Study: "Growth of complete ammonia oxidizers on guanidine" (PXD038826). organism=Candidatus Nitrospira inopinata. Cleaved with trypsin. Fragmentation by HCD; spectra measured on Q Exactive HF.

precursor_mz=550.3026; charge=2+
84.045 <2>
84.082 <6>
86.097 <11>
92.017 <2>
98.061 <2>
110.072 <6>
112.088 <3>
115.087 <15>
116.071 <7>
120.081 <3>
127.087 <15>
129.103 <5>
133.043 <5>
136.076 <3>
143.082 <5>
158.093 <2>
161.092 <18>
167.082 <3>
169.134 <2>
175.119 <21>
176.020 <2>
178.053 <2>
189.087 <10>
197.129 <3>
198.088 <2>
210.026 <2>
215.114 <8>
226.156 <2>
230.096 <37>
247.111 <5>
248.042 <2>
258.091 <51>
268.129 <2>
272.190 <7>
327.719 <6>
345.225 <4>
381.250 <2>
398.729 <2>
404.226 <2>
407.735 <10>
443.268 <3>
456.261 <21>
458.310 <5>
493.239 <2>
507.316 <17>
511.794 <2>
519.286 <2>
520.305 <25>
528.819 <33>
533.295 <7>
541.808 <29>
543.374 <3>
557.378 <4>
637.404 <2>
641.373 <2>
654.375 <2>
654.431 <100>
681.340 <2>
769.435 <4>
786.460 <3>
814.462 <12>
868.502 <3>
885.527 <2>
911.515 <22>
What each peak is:
654.431,y6
258.091,internal PC[+57.0215]
230.096,internal PC[+57.0215]-CO
911.515,y8
175.119,y1
456.261,y8++
161.092,a2
814.462,y7
86.097,immonium L/I
407.735,y7++
189.087,b2
327.719,y6++
458.310,y4
133.043,immonium C(cam)
345.225,y3
557.378,y5
112.088,immonium R-NH3
197.129,internal PV
169.134,internal PV-CO
381.250,internal PVLA
158.093,y1-NH3
637.404,y6-NH3
268.129,b3-H2O
Peptide: TSPC[+57.0215]PVLAVR
Chance of being right: 0.99
Close rivals: none in contention
Modified residues: carbamidomethylation on C4
Formula: C47H82N14O14S
Calculated monoisotopic mass: 1098.5856 Da
Matched intensity: 59%
Bond coverage: 7 of 9
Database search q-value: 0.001
Source protein: Putative Universal stress protein (NITINOP_0541, A0A0S4KQ85)
Position in protein: 132-141
Species: Candidatus Nitrospira
Measured neutral mass: 1098.591 Da